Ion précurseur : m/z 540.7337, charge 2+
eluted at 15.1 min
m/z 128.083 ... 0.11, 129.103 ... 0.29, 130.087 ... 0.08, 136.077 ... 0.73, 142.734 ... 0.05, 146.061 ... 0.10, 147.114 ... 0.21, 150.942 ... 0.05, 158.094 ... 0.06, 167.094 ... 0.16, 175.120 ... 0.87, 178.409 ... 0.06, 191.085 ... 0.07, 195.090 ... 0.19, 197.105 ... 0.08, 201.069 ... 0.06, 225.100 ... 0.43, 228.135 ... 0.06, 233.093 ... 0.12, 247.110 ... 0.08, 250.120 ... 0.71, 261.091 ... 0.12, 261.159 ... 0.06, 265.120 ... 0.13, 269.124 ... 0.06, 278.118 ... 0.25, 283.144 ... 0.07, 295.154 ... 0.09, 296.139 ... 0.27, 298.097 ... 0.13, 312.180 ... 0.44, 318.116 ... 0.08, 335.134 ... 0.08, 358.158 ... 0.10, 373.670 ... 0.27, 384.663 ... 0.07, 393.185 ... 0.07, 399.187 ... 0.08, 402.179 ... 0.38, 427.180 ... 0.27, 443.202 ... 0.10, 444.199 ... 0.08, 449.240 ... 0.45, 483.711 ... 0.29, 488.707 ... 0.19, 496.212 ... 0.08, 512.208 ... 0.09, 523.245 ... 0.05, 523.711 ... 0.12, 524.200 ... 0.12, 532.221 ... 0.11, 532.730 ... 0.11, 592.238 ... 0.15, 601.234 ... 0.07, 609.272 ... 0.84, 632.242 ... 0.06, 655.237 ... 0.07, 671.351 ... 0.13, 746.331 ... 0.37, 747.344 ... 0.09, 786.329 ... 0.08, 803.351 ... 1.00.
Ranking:
- NYGHC[Carbamidomethyl]HHR - very high
Modified residues: carbamidomethylation on C5; Calculated mass: 1079.4468 Da; Precursor error: +5.6 ppm; Share of listed intensity explained: 62%; Backbone bonds with an ion: 7 of 7; Neutral mass: 1079.453 Da; Specificity: one end was not made by the enzyme; Residues the ladder does not order: none
Peak identities:
m/z 175.120: y1
m/z 312.180: y2
m/z 449.240: y3
m/z 609.272: y4
m/z 746.331: y5
m/z 373.670: y5(2+)
m/z 803.351: y6
m/z 402.179: y6(2+)
m/z 483.711: y7(2+)
m/z 278.118: b2
m/z 335.134: b3
m/z 158.094: y1-NH3
m/z 295.154: y2-NH3
m/z 786.329: y6-NH3
m/z 261.091: b2-NH3
m/z 250.120: a2
m/z 532.221: precursor-NH3(2+)
m/z 167.094: int GH-CO
m/z 195.090: int GH
m/z 298.097: int HC[Carbamidomethyl]
m/z 136.077: immonium Y

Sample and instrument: The origin of the sample is Bombyx mori. Sample details: material: whole animal; time: egg, freshly laid (white); stage: egg. Proteolytic enzyme: trypsin. Recorded with HCD fragmentation (instrument: Orbitrap Exploris 480).